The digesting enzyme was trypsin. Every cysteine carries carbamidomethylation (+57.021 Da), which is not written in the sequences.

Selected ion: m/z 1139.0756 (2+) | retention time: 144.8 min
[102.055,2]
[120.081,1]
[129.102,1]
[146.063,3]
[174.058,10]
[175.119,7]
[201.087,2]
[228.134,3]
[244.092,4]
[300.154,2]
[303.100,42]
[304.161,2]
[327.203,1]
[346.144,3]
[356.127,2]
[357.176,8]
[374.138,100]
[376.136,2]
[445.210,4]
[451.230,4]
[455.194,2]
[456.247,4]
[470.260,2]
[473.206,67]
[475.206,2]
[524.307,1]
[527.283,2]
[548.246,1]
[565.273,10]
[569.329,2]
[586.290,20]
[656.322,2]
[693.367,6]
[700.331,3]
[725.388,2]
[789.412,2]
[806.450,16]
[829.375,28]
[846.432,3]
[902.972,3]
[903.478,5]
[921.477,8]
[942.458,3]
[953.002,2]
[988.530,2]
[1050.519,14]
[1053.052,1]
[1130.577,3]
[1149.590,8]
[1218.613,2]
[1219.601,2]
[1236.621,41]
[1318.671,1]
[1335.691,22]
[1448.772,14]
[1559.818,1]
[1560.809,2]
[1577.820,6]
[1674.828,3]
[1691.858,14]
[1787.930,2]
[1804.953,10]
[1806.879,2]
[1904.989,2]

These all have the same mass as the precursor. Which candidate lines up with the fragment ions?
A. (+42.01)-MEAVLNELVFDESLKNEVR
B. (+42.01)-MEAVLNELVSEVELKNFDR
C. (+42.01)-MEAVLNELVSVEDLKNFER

C ((+42.01)-MEAVLNELVSVEDLKNFER). Matched b and y fragment ions: 18 for A, 20 for B and 26 for C.

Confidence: 99%
Fragment matches:
* 374.138 = b(3)
* 473.206 = b(4)
* 303.100 = b(2)
* 1236.621 = y(10)
* 829.375 = b(7)
* 1335.691 = y(11)
* 586.290 = b(5)
* 806.450 = y(6)
* 1050.519 = y(8)
* 1448.772 = y(12)
* 1691.858 = y(14)
* 174.058 = b(1)
* 565.273 = y(4)
* 1804.953 = y(15)
* 357.176 = int. LNE
* 1149.590 = y(9)
* 921.477 = y(7)
* 175.119 = y(1)
* 1577.820 = y(13)
* 693.367 = y(5)
* 903.478 = y(15)++ isotope
* 451.230 = y(3)
* 456.247 = int. VLNE
* 445.210 = a(4)
* 244.092 = int. NE
* 902.972 = y(15)++
* 942.458 = b(8)
* 346.144 = a(3)
* 700.331 = b(6)
* 228.134 = int. LN
* 846.432 = y(14)++
* 1674.828 = y(14)-NH3
* 146.063 = a(1)
* 304.161 = y(2)
* 201.087 = int. EA
* 300.154 = int. EAV
* 470.260 = int. LNEL
* 789.412 = y(13)++
* 1787.930 = y(15)-NH3
* 1219.601 = y(10)-NH3
* 102.055 = E immonium
* 455.194 = b(4)-H2O
* 1560.809 = y(13)-H2O isotope
* 1218.613 = y(10)-H2O
* 356.127 = b(3)-H2O
* 548.246 = y(4)-NH3
* 1559.818 = y(13)-H2O
* 327.203 = int. VLN
* 120.081 = F immonium
* 1318.671 = y(11)-NH3